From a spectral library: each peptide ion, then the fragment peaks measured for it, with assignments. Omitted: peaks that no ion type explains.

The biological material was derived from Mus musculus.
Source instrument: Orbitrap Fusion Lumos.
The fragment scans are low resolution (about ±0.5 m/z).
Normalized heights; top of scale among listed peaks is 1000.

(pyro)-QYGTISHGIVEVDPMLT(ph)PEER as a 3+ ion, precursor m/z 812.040
136.03,118 [imm Y]
175.10,250 [y1]
304.20,230 [y2]
363.84,124 [y6-H3PO4++]
415.14,224 [b4-H2O or y3-H2O]
433.10,306 [b4 or y3]
477.80,369 [y8-H3PO4++]
526.79,214 [y8++]
528.20,117 [b5-H2O]
530.24,948 [y4]
531.22,241 [y4 iso1]
613.32,546 [y5-H3PO4]
614.27,211 [y5-H3PO4 iso1]
726.41,602 [y6-H3PO4]
727.44,231 [y6-H3PO4 iso1]
770.33,180 [b7]
771.42,114 [b7 iso1]
824.32,172 [y6]
827.35,589 [b8]
828.41,289 [b8 iso1]
857.42,308 [y7-H3PO4]
858.40,155 [y7-H3PO4 iso1]
912.48,278 [a9]
940.47,643 [b9]
941.44,374 [b9 iso1]
954.48,1000 [y8-H3PO4]
1039.58,395 [b10]
1040.57,218 [b10 iso1]
1069.56,167 [y9-H3PO4]
1168.61,382 [b11]
1169.57,341 [b11 iso1]
1382.69,191 [b13]
Reliability: 98%